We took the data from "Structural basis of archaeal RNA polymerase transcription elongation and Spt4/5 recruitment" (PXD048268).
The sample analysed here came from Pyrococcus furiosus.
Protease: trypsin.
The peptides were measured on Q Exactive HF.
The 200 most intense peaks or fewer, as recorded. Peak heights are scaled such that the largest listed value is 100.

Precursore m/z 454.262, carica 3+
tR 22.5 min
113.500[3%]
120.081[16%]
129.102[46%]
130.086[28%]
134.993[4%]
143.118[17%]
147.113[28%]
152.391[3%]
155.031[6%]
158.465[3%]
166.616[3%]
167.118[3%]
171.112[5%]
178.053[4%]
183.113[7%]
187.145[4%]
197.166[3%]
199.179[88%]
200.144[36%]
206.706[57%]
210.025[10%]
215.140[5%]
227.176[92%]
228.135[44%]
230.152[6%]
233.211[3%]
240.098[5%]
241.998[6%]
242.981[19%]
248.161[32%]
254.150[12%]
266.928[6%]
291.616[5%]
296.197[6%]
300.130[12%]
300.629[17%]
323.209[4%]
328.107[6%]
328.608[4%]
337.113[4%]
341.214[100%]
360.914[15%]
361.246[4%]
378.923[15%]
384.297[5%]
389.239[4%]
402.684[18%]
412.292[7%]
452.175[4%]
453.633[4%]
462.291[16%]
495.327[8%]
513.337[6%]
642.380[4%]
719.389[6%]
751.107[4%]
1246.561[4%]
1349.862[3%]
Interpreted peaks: y(1) 147.113; y(2) 248.161; y(4) 462.291; y(6) 719.389; b(4) 412.292; b(5) 513.337; b(6) 642.380; y(1)-H2O 129.102; y(1)-NH3 130.086; y(2)-H2O 230.152; b(5)-H2O 495.327; a(4) 384.297
Match: KLGLTEEQTITK
Chance of being right: 0.99
Mods: none | Chemical formula: C59H105N15O21 | Calculated monoisotopic mass: 1359.7609 Da | Bond coverage: 6 of 11 | From protein: ASCH domain-containing protein (PF1155, Q8U1Q0) | Position in protein: 54-65 | Measured neutral mass: 1359.764 Da